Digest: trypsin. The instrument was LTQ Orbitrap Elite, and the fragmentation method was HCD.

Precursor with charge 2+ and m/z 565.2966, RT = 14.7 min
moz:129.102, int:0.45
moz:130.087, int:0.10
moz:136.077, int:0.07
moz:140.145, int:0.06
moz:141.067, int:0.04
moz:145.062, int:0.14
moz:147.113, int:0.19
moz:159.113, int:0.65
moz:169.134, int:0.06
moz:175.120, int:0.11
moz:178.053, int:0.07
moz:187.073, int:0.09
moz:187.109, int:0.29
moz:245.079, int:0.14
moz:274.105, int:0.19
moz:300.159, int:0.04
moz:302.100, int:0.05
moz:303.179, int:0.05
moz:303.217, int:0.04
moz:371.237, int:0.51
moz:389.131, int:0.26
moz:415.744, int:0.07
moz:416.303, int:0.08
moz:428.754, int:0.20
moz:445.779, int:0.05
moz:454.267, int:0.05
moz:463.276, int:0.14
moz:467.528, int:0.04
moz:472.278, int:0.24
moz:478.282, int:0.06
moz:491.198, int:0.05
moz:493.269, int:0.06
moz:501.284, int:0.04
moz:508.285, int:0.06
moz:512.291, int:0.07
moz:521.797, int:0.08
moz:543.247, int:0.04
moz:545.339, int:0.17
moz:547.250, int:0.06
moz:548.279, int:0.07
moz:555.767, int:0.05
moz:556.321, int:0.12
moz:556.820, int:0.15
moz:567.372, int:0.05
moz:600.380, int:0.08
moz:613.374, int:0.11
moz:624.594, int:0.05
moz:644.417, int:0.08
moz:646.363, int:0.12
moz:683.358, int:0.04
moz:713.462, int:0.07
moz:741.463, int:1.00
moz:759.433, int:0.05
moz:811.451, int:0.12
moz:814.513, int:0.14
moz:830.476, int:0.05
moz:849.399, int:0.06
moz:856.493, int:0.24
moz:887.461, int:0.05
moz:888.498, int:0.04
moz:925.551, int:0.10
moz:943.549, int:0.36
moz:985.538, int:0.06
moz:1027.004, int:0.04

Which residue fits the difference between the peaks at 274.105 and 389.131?
The separation is 115.026, consistent with aspartate (D) at residue mass 115.027.

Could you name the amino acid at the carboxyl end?
K = lysine.

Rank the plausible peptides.
SGEDPVEIRK [0.99]

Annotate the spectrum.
{"147.113": "y(1)", "303.217": "y(2)", "416.303": "y(3)", "545.339": "y(4)", "644.417": "y(5)", "741.463": "y(6)", "371.237": "y(6)^2", "856.493": "y(7)", "428.754": "y(7)^2", "985.538": "y(8)", "493.269": "y(8)^2", "145.062": "b(2)", "274.105": "b(3)", "389.131": "b(4)", "129.102": "y(1)-H2O", "130.087": "y(1)-NH3", "302.100": "internal GED"}